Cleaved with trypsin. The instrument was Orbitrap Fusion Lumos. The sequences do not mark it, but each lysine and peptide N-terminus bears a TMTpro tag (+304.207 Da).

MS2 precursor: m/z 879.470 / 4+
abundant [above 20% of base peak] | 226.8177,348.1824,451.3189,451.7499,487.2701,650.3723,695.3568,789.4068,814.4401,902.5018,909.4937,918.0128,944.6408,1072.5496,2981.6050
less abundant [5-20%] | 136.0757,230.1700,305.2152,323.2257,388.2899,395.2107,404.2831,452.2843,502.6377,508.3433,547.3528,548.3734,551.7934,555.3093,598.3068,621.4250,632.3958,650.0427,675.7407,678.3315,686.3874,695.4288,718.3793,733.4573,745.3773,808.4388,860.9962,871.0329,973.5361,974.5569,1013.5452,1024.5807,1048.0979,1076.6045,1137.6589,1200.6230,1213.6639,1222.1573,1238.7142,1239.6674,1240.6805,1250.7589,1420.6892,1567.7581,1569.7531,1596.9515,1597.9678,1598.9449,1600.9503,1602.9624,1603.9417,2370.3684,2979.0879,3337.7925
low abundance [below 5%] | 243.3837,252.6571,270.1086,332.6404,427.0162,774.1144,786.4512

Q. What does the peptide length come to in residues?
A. 25 residues in total.

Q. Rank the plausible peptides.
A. SYYALAESVKNIFGYQYTIPTHQGR
Certainty: secure

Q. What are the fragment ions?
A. Y immonium (136.0757), whole tag (305.2152), y6++ (348.1824), internal KN (547.3528), b2+ (555.3093), y5+ (598.3068), y6-NH3+ (678.3315), y6+ (695.3568), b3+ (718.3793), internal SVKN (733.4573), b4+ (789.4068), y7+ (808.4388), b10++ (860.9962), b5+ (902.5018), y8+ (909.4937), b11++ (918.0128), b6+ (973.5361), b12++ (974.5569), b13++ (1048.0979), y9+ (1072.5496), b14++ (1076.6045), y10+ (1200.6230), b16-NH3++ (1213.6639), b16++ (1222.1573), y12+ (1420.6892), y13+ (1567.7581)
Probable co-eluting peptide: FFSQPLLLGK, charge 2, m/z 879.54; its peaks: y1+ (451.3189), y2+ (508.3433), y3+ (621.4250), b3+ (686.3874), b4+ (814.4401), y6+ (944.6408), b6+ (1024.5807), b7+ (1137.6589)